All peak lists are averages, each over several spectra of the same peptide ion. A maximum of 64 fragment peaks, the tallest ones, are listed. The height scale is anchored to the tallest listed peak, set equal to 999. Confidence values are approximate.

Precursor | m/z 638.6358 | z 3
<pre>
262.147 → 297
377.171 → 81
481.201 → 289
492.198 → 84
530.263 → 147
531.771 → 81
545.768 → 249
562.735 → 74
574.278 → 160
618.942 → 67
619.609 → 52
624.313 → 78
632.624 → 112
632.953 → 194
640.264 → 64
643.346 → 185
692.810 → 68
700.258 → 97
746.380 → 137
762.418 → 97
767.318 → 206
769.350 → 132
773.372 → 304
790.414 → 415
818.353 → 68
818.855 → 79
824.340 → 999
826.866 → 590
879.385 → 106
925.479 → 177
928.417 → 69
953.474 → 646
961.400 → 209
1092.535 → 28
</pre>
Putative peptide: RPFELFYHGQFDDSR
ID confidence: 99%
Mods: none
Calculated mass: 1912.8856 Da
Backbone bonds with an ion: 10 of 14
Residues whose order the peaks leave open: P2-E4, Q10-F11, S14-R15
Fragment annotation:
<pre>
262.147 → 297 = y2
377.171 → 81 = y3
481.201 → 289 = y8^2
492.198 → 84 = y4
530.263 → 147 = b4
531.771 → 81 = none
545.768 → 249 = b8^2
562.735 → 74 = y9^2
574.278 → 160 = b9^2
618.942 → 67 = none
619.609 → 52 = none
624.313 → 78 = none
632.624 → 112 = precursor-H2O^3
632.953 → 194 = precursor-NH3^3
640.264 → 64 = none
643.346 → 185 = b5
692.810 → 68 = y11^2
700.258 → 97 = none
746.380 → 137 = none
762.418 → 97 = a6
767.318 → 206 = y6
769.350 → 132 = b12^2
773.372 → 304 = none
790.414 → 415 = b6
818.353 → 68 = b13-NH3^2
818.855 → 79 = b13-NH3^2 isotope
824.340 → 999 = y7
826.866 → 590 = b13^2
879.385 → 106 = y14^2
925.479 → 177 = a7
928.417 → 69 = none
953.474 → 646 = b7
961.400 → 209 = y8
1092.535 → 28 = none
</pre>

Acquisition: The specimen is from Zea mays. Peptides were fragmented with CID.